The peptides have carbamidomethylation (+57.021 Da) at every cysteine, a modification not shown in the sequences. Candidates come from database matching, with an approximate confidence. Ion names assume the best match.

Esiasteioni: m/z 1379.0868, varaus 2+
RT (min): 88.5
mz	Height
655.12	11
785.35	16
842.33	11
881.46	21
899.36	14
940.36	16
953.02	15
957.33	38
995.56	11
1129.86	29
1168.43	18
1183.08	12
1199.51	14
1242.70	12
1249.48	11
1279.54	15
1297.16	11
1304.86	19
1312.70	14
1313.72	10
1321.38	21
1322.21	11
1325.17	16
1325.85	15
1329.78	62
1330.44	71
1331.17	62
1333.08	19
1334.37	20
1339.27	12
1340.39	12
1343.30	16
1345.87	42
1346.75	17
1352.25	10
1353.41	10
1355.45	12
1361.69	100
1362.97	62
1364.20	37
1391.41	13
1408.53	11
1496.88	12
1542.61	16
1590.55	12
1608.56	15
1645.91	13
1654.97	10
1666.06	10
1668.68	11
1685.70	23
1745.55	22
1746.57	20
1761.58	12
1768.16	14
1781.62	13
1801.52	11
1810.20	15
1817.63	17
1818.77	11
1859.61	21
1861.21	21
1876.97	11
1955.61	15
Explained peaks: 1330.44 (precursor-H3PO4^2), 957.33 (y9-H3PO4), 1685.70 (b15-NH3), 1745.55 (y15), 1859.61 (y16), 881.46 (y16-H3PO4^2 or b8-NH3), 1746.57 (y15 M+1), 1168.43 (y10), 1817.63 (b16), 785.35 (b7), 940.36 (y8), 1199.51 (y11-H3PO4 or b11-NH3), 1590.55 (y14-H3PO4), 1761.58 (y16-H3PO4), 655.12 (b6-NH3), 1818.77 (b16 M+1), 1408.53 (y12-H2O), 842.33 (y8-H3PO4)
Candidate sequences:
1. NEDLAELLNGM(ox)DEELDS(ph)PEELGTK, 0.75
2. NEDLAELLNGM(ox)DEELDSPEELGT(ph)K, 0.15
Source protein: Ankyrin-3 (Ank3, G5E8K5)
Residues: 1098-1121
Measured neutral mass: 2756.159 Da

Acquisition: Sample species: Mus musculus. Recorded for this sample: material: hippocampus; time: 9 months of age; extract: TiO2-enriched phosphopeptides. Peptides were generated by digestion with trypsin. Mass spectrometer LTQ Orbitrap Elite, fragmentation CID. Expect fragment mass errors of up to 0.5 m/z.